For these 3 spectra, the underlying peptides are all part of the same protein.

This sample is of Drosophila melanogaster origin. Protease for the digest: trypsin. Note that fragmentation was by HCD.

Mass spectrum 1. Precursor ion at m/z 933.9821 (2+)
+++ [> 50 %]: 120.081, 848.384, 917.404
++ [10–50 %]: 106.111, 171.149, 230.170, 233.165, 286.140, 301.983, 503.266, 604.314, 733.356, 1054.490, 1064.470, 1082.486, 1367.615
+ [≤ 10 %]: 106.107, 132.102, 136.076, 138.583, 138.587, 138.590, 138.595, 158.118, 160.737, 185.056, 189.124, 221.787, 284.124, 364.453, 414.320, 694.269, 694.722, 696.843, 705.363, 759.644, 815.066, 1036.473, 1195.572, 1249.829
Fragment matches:
mz,ion
132.102,y(1)
189.124,y(2)
503.266,b(3)
604.314,b(4)
733.356,b(5)
848.384,b(6)
1082.486,b(8)
1195.572,b(9)
1367.615,b(11)
917.404,b(7)-H2O
1064.470,b(8)-H2O
705.363,a(5)
1054.490,a(8)
286.140,IGD internal
120.081,imm. F
230.170,whole tag
Rank 1: [TMT6plex]-SGETEDSFIGDLVVGL
How sure: 99%

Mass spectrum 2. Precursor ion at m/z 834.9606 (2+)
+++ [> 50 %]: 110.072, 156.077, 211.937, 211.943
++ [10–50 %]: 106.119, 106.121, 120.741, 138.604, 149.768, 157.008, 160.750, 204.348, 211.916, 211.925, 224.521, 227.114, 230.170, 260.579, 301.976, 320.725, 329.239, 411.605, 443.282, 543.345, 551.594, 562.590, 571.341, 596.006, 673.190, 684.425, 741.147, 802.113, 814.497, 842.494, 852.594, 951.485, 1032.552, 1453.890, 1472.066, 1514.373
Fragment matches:
mz,ion
156.077,y(1)
227.114,y(2)
329.239,b(1)
443.282,b(2)
571.341,b(3)
684.425,b(4)
842.494,b(6)
543.345,a(3)
814.497,a(6)
110.072,imm. H
230.170,whole tag
Rank 1: [TMT6plex]-VNQIGTVTESIAAH
How sure: 99%

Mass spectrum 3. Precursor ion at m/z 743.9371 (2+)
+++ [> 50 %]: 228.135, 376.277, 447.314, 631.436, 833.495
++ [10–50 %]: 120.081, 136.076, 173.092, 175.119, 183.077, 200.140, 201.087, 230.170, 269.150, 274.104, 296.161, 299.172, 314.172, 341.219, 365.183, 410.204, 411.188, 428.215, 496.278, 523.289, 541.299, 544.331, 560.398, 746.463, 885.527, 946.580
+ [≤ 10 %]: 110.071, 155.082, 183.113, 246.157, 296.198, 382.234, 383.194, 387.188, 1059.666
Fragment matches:
mz,ion
376.277,y(1)
447.314,y(2)
560.398,y(3)
631.436,y(4)
746.463,y(5)
833.495,y(6)
946.580,y(7)
1059.666,y(8)
201.087,b(2)
314.172,b(3)
428.215,b(4)
541.299,b(5)
183.077,b(2)-H2O
296.161,b(3)-H2O
410.204,b(4)-H2O
411.188,b(4)-NH3
523.289,b(5)-H2O
173.092,a(2)
200.140,LN-CO internal
228.135,LN internal
274.104,SDA internal
299.172,ALN internal
341.219,LNL internal
387.188,ISDA internal
230.170,whole tag
Rank 1: EALNLISDAIAK[TMT6plex]
How sure: 99%

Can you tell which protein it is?
Enolase (Eno, P15007).

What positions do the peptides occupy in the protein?
EALNLISDAIAK (289-300), VNQIGTVTESIAAH (412-425), SGETEDSFIGDLVVGL (441-456).

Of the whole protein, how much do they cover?
8%, that is 42 of 500 residues.